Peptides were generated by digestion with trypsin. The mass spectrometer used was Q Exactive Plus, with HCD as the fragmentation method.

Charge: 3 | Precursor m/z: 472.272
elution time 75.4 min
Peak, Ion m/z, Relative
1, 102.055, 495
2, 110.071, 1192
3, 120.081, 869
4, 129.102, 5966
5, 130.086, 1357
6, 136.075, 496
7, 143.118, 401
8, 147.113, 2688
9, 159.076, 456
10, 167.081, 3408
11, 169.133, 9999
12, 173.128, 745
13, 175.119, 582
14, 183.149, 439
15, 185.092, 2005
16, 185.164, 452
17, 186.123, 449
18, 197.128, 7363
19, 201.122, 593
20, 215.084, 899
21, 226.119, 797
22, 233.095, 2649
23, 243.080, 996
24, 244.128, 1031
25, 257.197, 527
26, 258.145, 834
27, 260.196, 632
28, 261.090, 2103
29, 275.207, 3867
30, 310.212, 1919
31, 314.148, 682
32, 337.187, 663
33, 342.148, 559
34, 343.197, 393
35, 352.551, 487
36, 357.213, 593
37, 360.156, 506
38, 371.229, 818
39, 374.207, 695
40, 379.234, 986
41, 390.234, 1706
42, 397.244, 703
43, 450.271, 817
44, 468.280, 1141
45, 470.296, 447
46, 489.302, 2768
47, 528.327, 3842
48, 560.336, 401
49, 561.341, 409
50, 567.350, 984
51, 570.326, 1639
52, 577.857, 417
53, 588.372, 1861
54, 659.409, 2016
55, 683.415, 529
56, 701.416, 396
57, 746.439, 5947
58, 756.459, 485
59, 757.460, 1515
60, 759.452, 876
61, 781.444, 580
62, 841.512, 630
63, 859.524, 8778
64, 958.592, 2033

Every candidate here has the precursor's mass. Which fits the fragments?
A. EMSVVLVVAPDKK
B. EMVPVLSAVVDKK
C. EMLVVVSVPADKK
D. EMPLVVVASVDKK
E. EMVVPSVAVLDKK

B fits best. Compare the matched b and y ions: 6 for A, 13 for B, 5 for C, 7 for D and 8 for E.

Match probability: 99%
Peak identities:
y1	147.113
y2	275.207
y3	390.234
y4	489.302
y5	588.372
y6	659.409
y7	746.439
y8	859.524
y9	958.592
y10++	528.327
y10+++	352.551
y11++	577.857
b2	261.090
b3	360.156
y1-H2O	129.102
y1-NH3	130.086
y2-H2O	257.197
y8-H2O	841.512
b2-H2O	243.080
b3-H2O	342.148
a1	102.055
a2	233.095
SA internal	159.076
VP-CO internal	169.133
LS-CO internal	173.128
VP internal	197.128
LS internal	201.122
DK internal	244.128
SAV internal	258.145
PVL internal	310.212
VDK internal	343.197
SAVV internal	357.213
VLSA internal	371.229
PVLS internal	397.244
PVLSA internal	468.280
PVLSAV internal	567.350